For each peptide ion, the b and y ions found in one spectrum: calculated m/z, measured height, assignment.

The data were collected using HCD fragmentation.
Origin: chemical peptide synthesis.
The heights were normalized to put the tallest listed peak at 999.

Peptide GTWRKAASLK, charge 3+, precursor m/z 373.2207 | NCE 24
147.113	465	y1
159.076	156	b2
245.155	58	y5 2+
260.197	59	y2
350.698	148	b6 2+
387.253	104	y7 2+
418.266	173	y4
480.293	999	y8 2+
486.275	117	b9 2+
489.303	135	y5

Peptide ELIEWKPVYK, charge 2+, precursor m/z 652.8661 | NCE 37
147.113	180	y1
243.134	598	b2
310.176	435	y2
317.700	4	y5 2+
356.218	60	b3
409.245	45	y3
410.739	18	y6 2+
475.261	8	y7 2+
485.261	27	b4
498.282	4	b8 2+
506.297	999	y4
531.803	34	y8 2+
588.345	6	y9 2+
634.392	161	y5
671.340	8	b5
799.435	4	b6
820.472	141	y6
896.488	8	b7
949.514	145	y7
995.556	4	b8
1062.598	61	y8

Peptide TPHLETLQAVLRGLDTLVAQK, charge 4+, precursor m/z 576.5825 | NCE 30
147.113	28	y1
275.171	35	y2
336.167	27	b3
346.208	199	y3
445.277	236	y4
460.745	36	b8 2+
558.361	48	y5
578.293	52	b5
607.367	147	y11 2+
656.901	315	y12 2+
659.409	31	y6
679.341	225	b6
692.420	999	y13 2+
756.449	495	y14 2+
792.425	87	b7
873.481	83	b16 2+

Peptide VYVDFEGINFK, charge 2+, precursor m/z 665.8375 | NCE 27
147.113	70	y1
263.139	807	b2
294.181	42	y2
362.207	53	b3
408.224	120	y3
477.234	49	b4
534.772	36	y9 2+
578.330	169	y5
616.303	59	y10 2+
624.303	9	b5
707.372	139	y6
753.345	9	b6
854.441	237	y7
923.451	11	b8
969.468	732	y8
1068.536	999	y9
1184.562	10	b10
1231.599	119	y10